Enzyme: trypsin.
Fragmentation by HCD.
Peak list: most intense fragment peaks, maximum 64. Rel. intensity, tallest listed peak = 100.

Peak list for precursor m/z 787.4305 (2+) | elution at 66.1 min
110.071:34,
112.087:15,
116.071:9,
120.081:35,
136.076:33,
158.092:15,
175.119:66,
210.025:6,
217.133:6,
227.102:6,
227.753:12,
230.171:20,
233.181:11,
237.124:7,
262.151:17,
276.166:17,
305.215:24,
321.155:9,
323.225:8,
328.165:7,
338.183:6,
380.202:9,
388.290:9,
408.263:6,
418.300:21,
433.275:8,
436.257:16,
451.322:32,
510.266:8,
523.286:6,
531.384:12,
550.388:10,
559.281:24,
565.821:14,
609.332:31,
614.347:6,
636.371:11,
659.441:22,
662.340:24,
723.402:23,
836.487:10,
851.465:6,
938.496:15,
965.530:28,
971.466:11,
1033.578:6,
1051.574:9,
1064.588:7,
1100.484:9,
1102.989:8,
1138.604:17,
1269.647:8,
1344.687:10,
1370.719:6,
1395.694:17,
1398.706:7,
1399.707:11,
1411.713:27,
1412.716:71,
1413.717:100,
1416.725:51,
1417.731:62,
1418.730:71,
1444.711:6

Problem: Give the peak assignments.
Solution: imm R-NH3 = 112.087, imm Y = 136.076, y_1-NH3 = 158.092, y_1 = 175.119, tag ion = 305.215, y_2-NH3 = 321.155, y_2 = 338.183, a_1 = 408.263, b_1 = 436.257, y_4 = 510.266, b_2 = 523.286, y_5 = 609.332, b_3 = 636.371, b_4 = 723.402, b_5 = 836.487, y_7 = 851.465, y_8 = 938.496, b_6 = 965.530, y_9-H2O = 1033.578, y_9 = 1051.574, b_7 = 1064.588, y_10 = 1138.604

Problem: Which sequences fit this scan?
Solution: [TMTpro]-MSLSLEVATYR (high)

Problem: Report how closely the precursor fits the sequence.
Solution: The mass error is -2.6 ppm, as the calculated m/z is 787.4326.